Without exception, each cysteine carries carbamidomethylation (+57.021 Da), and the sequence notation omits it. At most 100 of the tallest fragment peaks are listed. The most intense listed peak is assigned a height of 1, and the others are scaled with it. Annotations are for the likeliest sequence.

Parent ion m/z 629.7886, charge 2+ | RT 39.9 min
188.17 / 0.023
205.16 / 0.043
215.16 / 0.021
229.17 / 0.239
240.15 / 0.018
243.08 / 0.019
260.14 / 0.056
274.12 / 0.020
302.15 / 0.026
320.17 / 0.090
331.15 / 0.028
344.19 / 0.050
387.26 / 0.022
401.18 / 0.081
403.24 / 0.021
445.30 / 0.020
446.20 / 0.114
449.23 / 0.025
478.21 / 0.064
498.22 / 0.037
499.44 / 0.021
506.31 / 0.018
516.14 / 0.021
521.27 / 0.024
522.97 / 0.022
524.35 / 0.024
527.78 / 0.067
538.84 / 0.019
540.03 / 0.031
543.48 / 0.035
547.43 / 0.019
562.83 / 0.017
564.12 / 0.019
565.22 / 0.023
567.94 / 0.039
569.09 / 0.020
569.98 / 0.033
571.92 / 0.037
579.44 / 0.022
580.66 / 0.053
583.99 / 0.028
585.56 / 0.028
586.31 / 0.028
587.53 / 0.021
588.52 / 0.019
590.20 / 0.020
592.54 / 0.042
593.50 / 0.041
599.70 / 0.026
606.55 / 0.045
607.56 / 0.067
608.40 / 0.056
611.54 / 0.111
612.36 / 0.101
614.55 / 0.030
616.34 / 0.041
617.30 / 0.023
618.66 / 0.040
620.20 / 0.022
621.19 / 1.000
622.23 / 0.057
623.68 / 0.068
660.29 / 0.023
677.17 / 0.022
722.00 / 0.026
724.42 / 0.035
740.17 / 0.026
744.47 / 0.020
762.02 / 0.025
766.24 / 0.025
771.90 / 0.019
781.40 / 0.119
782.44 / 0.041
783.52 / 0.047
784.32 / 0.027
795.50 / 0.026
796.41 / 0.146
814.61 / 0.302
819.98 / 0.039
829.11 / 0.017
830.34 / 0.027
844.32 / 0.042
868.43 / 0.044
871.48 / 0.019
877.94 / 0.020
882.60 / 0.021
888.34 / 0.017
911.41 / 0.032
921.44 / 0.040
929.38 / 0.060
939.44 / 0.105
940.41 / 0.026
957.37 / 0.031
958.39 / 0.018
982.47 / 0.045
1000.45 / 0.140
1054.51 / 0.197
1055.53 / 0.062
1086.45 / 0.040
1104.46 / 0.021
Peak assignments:
m/z 205.16: y1 +W
m/z 320.17: y2 +N[+0.9840]
m/z 478.21: y4 +SA
m/z 844.32: y8
m/z 957.37: y9 +L
m/z 1086.45: y10 +E
m/z 781.40: b8
m/z 868.43: b9 +S
m/z 939.44: b10 +A
m/z 1054.51: b11 +N[+0.9840]
m/z 498.22: b5-H2O
m/z 921.44: b10-H2O
m/z 274.12: a3
m/z 387.26: a4
m/z 621.19: parent-H2O++
m/z 782.44: b8 isotope
m/z 958.39: y9 isotope
m/z 1055.53: b11 isotope
Match: TAELTHGASAN[+0.9840]W [99%]
Formula: C54H79N15O20 | Monoisotopic mass: 1257.5626 Da | Bond coverage: 7 of 11 | Protein match: Cadherin-1 (CDH1, P12830) | Measured neutral mass: 1257.563 Da | Stretches of unproven order: T1-A2, T5-A8

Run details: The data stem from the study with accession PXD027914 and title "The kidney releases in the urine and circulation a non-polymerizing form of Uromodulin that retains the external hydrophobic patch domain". Sample: Homo sapiens. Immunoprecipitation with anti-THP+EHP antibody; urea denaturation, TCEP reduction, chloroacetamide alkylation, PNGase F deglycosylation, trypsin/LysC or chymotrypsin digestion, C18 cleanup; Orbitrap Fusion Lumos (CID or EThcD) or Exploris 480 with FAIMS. Protease for the digest: chymotrypsin. Fragmentation was carried out by CID. MS2 resolution: low (0.5 m/z tolerance).